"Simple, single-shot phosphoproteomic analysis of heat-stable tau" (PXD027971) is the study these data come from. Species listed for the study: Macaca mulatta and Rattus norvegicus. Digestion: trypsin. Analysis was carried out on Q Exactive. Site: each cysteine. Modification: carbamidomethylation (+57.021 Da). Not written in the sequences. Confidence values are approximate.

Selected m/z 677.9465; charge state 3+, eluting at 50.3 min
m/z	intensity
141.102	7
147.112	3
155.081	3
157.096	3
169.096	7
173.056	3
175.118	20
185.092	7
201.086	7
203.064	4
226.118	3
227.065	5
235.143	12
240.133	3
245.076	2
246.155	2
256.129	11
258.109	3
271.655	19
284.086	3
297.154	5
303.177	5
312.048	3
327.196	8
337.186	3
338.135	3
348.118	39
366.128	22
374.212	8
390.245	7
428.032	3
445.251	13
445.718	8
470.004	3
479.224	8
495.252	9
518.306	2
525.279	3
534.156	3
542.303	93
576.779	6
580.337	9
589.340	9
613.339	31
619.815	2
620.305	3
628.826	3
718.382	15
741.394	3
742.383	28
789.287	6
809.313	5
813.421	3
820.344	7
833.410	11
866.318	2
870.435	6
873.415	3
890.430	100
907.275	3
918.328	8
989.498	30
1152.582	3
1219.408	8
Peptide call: SPAPGS[Phospho]PDEEDGAEAPAAGAR
Confidence in the match: secure, 99%
Competing matches: none
PTMs: phosphorylation on S6; Molecular formula: C79H123N24O37P; Calculated mass: 2030.8219 Da; Error: -2.1 ppm; Intensity explained: 50%; Protein match: Synemin (SYNM, F7C3M5); Protein positions: 1044-1064; Stretches of unproven order: S1-P2, P4-D8, E10-D11
Peak identities:
542.303 → y(6)
613.339 → y(7)
742.383 → y(8)
175.118 → y(1)
271.655 → y(6)(2+)
445.251 → y(5)
256.129 → b(3)
374.212 → y(4)
479.224 → b(6)-H3PO4
918.328 → b(9)
1219.408 → b(12)
185.092 → b(2)
820.344 → b(9)-H3PO4
141.102 → internal PA-CO
169.096 → internal PA
201.086 → internal AE
870.435 → y(10)
789.287 → b(8)
297.154 → internal PAAG
303.177 → y(3)
227.065 → internal DE-H2O
813.421 → y(9)
226.118 → internal APG
157.096 → a(2)
534.156 → internal PGS[Phospho]PD
258.109 → internal GAE
155.081 → internal PG
173.056 → internal DG
240.133 → internal APA
525.279 → y(6)-NH3
246.155 → y(2)
245.076 → internal DE